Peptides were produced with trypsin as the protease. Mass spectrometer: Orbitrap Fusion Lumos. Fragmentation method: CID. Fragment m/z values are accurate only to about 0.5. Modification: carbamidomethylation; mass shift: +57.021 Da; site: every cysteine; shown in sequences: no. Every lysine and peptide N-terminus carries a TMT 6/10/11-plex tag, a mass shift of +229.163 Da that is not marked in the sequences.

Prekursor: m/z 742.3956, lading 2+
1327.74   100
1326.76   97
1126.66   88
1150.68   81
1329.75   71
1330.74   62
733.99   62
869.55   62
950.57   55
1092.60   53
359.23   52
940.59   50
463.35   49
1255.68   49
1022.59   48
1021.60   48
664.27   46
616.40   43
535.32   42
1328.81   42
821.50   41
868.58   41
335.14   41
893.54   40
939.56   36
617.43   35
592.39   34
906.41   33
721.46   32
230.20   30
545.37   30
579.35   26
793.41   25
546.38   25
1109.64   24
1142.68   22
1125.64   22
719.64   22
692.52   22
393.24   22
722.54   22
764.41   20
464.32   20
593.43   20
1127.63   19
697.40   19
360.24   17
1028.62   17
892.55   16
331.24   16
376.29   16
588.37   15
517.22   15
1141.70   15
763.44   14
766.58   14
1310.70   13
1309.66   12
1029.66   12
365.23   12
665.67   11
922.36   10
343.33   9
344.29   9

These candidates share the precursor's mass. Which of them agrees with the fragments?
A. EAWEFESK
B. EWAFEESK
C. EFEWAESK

B (EWAFEESK). Matched b and y ions per candidate: 9 for A, 13 for B and 8 for C.

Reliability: 99%
Peak labels: a(1) = 331.24 | b(1) = 359.23 | b(1) M+1 = 360.24 | y(1) = 376.29 | y(2) = 463.35 | y(2) M+1 = 464.32 | a(2) = 517.22 | b(2) = 545.37 | a(3) = 588.37 | y(3) = 592.39 | b(3) = 616.40 | y(4) = 721.46 | b(4) = 763.44 | y(5) = 868.58 | b(5) = 892.55 | y(6) = 939.56 | b(6) = 1021.60 | y(7) = 1125.64